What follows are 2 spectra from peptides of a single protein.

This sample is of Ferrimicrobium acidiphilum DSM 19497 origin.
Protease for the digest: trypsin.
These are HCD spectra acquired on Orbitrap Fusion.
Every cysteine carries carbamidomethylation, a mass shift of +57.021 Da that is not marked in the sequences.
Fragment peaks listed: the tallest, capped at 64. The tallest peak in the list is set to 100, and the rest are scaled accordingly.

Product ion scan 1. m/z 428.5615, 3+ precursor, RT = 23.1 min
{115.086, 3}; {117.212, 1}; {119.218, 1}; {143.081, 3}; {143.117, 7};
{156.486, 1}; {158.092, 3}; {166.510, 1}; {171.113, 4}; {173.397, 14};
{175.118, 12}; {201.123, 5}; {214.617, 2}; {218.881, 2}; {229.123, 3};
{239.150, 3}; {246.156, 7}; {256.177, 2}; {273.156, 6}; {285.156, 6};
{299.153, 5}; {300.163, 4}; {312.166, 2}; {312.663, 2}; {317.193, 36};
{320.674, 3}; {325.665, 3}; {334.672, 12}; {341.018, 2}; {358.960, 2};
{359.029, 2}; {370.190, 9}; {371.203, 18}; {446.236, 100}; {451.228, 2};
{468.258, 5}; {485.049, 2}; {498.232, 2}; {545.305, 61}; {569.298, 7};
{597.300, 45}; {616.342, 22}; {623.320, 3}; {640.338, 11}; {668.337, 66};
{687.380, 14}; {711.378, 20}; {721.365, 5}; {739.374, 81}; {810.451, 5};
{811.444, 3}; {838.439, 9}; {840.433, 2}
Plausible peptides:
1. VRDPEAAVEAAR: 99%
Marked peaks: 115.086 (internal AA-CO), 143.081 (internal AA), 143.117 (internal AV-CO), 158.092 (y1-NH3), 171.113 (internal AV), 175.118 (y1), 214.617 (y4-H2O++), 239.150 (b2-NH3), 246.156 (y2), 256.177 (b2), 273.156 (y5++), 299.153 (b5++), 300.163 (y3-NH3), 317.193 (y3), 325.665 (b6-H2O++), 334.672 (b6++), 370.190 (b7++), 371.203 (b3), 446.236 (y4), 451.228 (b4-NH3), 468.258 (b4), 498.232 (internal RDPE), 545.305 (y5), 597.300 (b5), 616.342 (y6), 640.338 (a6), 668.337 (b6), 687.380 (y7), 711.378 (a7), 721.365 (b7-H2O), 739.374 (b7), 810.451 (a8), 838.439 (b8)

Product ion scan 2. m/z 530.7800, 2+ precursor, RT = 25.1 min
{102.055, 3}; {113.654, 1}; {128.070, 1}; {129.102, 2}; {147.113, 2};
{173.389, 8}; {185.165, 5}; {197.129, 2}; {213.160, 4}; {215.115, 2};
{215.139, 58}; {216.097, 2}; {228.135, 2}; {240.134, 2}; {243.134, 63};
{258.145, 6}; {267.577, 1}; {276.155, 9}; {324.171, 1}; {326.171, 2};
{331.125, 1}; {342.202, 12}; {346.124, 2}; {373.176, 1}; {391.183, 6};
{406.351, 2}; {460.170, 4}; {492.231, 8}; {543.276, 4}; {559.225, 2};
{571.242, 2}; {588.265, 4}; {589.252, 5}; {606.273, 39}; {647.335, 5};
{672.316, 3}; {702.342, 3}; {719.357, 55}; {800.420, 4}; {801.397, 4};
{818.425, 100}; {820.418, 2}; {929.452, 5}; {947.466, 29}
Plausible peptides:
1. LEVINTDEK: 99%
Marked peaks: 102.055 (imm. E), 129.102 (y1-H2O), 147.113 (y1), 185.165 (internal VI-CO), 213.160 (internal VI), 215.139 (a2), 216.097 (internal NT), 228.135 (internal IN), 243.134 (b2), 258.145 (y2-H2O), 276.155 (y2), 331.125 (internal NTD), 342.202 (b3), 346.124 (internal TDE), 373.176 (y3-H2O), 391.183 (y3), 460.170 (internal NTDE), 492.231 (y4), 588.265 (y5-H2O), 589.252 (y5-NH3), 606.273 (y5), 719.357 (y6), 800.420 (y7-H2O), 801.397 (y7-NH3), 818.425 (y7), 929.452 (y8-H2O), 947.466 (y8)

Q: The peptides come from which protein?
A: Succinate--CoA ligase [ADP-forming] subunit beta (sucC, A0A0D8FTE7).

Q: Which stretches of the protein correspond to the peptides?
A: VRDPEAAVEAAR (25-36), LEVINTDEK (294-302).

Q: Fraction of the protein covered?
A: Residues covered: 21; residues in the protein: 383; coverage: 5%.